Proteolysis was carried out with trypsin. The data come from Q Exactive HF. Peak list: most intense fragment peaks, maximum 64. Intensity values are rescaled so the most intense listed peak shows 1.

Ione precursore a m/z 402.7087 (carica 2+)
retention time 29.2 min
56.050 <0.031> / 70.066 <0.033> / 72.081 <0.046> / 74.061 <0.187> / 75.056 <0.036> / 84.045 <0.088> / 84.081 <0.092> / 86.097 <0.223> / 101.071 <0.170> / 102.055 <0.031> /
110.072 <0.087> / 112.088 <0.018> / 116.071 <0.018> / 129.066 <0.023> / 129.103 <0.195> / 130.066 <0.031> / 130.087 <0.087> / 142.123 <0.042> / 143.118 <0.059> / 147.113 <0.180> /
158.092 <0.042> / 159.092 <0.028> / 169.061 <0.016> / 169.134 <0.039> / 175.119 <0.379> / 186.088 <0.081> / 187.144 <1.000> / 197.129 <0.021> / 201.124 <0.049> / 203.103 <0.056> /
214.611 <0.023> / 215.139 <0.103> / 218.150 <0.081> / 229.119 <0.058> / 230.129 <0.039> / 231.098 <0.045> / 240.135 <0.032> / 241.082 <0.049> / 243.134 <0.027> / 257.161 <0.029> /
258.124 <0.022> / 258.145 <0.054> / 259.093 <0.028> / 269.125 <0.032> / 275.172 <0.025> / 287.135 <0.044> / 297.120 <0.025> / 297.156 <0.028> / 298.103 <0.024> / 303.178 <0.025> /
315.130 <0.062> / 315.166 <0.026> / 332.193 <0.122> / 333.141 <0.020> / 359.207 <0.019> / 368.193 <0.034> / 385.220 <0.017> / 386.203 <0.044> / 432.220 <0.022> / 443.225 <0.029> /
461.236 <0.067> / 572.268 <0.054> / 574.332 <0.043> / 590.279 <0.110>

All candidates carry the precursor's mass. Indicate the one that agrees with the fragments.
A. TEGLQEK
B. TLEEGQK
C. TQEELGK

Candidate B. Count of matched b and y ions: 2 for A, 6 for B and 1 for C.

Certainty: confident, 99%
Labelled peaks:
- 187.144: a2
- 86.097: imm. L/I
- 129.103: y1-H2O
- 74.061: a1
- 147.113: y1
- 101.071: imm. Q
- 332.193: y3
- 590.279: y5
- 215.139: b2
- 84.081: imm. K-NH3
- 84.045: imm. E-H2O
- 130.087: y1-NH3
- 186.088: GQ internal
- 461.236: y4
- 315.130: EGQ internal
- 258.145: y2-NH3
- 572.268: y5-H2O
- 241.082: EE-H2O internal
- 231.098: EE-CO internal
- 158.092: GQ-CO internal
- 102.055: imm. E
- 257.161: y2-H2O
- 443.225: y4-H2O
- 259.093: EE internal
- 243.134: LE internal
- 315.166: y3-NH3
- 275.172: y2
- 297.120: EGQ-H2O internal
- 197.129: b2-H2O